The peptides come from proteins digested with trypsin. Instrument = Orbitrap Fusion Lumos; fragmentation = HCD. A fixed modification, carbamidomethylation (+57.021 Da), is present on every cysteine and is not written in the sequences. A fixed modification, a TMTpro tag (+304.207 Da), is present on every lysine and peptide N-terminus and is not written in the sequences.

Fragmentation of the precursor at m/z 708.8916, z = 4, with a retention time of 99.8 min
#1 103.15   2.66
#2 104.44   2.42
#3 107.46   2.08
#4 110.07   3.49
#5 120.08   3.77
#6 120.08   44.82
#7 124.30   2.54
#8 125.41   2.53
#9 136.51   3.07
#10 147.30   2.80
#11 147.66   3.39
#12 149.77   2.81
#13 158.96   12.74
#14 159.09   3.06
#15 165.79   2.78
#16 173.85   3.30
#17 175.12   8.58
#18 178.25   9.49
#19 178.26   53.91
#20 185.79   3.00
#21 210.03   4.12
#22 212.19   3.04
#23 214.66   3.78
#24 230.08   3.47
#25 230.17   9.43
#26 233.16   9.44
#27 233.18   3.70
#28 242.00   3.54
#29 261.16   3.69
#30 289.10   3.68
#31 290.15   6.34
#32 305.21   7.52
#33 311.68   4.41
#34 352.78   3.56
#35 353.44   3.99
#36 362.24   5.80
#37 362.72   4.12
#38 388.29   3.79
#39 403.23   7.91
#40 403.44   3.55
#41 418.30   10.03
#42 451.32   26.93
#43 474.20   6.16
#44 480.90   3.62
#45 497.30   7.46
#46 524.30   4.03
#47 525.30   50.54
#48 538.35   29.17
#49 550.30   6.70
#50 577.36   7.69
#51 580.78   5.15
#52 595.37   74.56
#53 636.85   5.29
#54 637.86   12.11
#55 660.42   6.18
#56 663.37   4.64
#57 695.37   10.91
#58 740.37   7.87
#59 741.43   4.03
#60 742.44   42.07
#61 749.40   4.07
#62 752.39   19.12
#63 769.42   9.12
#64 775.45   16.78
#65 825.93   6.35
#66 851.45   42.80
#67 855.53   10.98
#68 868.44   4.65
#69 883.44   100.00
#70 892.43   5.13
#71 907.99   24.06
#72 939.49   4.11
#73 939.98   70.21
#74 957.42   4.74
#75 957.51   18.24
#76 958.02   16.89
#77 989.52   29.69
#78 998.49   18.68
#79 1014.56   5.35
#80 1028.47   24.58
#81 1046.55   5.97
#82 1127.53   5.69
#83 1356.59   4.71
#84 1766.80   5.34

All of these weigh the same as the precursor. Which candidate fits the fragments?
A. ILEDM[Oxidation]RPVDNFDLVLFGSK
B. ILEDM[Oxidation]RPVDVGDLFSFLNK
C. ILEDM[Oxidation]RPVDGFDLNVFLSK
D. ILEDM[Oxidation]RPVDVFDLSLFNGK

A

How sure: confident, 99%
What each peak is:
mz,ion
451.32,y1
538.35,y2
595.37,y3
742.44,y4
855.53,y5
418.30,b1
660.42,b3
775.45,b4
637.86,b8++
695.37,b9++
752.39,b10++
825.93,b11++
883.44,b12++
939.98,b13++
989.52,b14++
577.36,y3-H2O
362.72,y4-H2O++
230.08,internal-DN
233.16,internal-LF-CO
261.16,internal-LF
120.08,imm. F
305.21,tag ion
Another precursor seems to contribute: GYPFNDVCQWFIDR/3 at m/z 707.68, with y1 175.12, y2 290.15, y3 403.23, b2 525.30, y4 550.30, b4 769.42, b6 998.49